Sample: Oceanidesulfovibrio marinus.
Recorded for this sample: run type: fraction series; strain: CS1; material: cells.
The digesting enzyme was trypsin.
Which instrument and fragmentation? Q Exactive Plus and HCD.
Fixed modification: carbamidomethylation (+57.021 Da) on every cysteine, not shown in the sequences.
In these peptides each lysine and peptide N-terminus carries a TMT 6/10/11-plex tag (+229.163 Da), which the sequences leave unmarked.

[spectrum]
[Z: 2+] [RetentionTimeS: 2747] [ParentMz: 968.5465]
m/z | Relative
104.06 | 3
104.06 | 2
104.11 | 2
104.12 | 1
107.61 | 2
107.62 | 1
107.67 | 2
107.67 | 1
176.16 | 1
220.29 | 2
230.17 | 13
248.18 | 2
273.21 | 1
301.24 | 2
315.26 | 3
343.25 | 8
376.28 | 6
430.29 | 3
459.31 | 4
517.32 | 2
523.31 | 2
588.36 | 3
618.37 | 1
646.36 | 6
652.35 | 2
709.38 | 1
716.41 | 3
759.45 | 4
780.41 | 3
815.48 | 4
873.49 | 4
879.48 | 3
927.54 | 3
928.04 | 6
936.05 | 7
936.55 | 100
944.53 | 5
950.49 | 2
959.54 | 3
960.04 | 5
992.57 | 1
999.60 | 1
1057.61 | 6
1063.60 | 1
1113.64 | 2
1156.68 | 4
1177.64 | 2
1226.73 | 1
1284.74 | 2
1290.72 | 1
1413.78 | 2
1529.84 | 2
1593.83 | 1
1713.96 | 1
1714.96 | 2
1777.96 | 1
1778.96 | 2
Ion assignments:
* 376.28 = y1
* 523.31 = y2
* 652.35 = y3
* 780.41 = y4
* 879.48 = y5
* 992.57 = y6
* 1063.60 = y7
* 1177.64 = y8
* 1290.72 = y9
* 1593.83 = y12
* 343.25 = b1
* 430.29 = b2
* 517.32 = b3
* 646.36 = b4
* 759.45 = b5
* 873.49 = b6
* 944.53 = b7
* 1057.61 = b8
* 1156.68 = b9
* 1284.74 = b10
* 1413.78 = b11
* 459.31 = y2-CH4SO
* 588.36 = y3-CH4SO
* 716.41 = y4-CH4SO
* 815.48 = y5-CH4SO
* 999.60 = y7-CH4SO
* 1113.64 = y8-CH4SO
* 1226.73 = y9-CH4SO
* 1529.84 = y12-CH4SO
* 315.26 = a1
* 618.37 = a4
* 936.55 = prec-CH4SO++
* 959.54 = prec-H2O++
* 960.04 = prec-NH3++
* 230.17 = intact tag
Likeliest peptide: LSSELNAIVQEM[+15.9949]K, probability 0.99
Molecular formula: C78[13C]8H148N18[15N]2O27S
Matched intensity: 81%
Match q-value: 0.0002
Order not fixed by the main ion series: none